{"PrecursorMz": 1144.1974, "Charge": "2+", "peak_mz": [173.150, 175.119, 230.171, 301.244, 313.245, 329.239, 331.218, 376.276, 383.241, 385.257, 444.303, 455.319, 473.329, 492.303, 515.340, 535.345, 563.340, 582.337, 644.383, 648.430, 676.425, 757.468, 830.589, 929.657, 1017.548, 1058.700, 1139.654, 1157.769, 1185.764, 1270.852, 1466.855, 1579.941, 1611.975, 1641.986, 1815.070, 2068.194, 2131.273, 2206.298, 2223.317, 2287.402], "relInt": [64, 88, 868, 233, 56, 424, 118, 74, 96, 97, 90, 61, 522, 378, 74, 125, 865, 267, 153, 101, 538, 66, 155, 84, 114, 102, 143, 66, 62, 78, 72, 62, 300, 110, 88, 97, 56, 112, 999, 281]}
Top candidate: (tmt)-VYALPEDLVEVK(tmt)PK(tmt) [0.99]
PTMs: a TMT 6/10/11-plex tag on the N-terminus, a TMT 6/10/11-plex tag on K12 and a TMT 6/10/11-plex tag on K14
Chemical formula: C99[13C]12H182N19[15N]3O28
Mass error: -0.2 ppm
Intensity explained: 65%
Bonds covered: 11 of 13
Protein's organism: Homo sapiens
Explained peaks: 230.171 cleaved tag | 301.244 a1 | 329.239 b1 | 376.276 y1 | 455.319 y2-18 | 473.329 y2 | 492.303 b2 | 535.345 a3 | 563.340 b3 | 648.430 a4 | 676.425 b4 | 830.589 y3 | 929.657 y4 | 1017.548 b7 | 1058.700 y5 | 1157.769 y6 | 1270.852 y7 | 1611.975 y10 | 1815.070 b12 | 2287.402 p

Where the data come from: Organism: Homo sapiens. enzyme=trypsin. Acquisition was done on Q Exactive HF-X. Where isotope peaks gave a fragment's charge, it was converted to its singly charged m/z.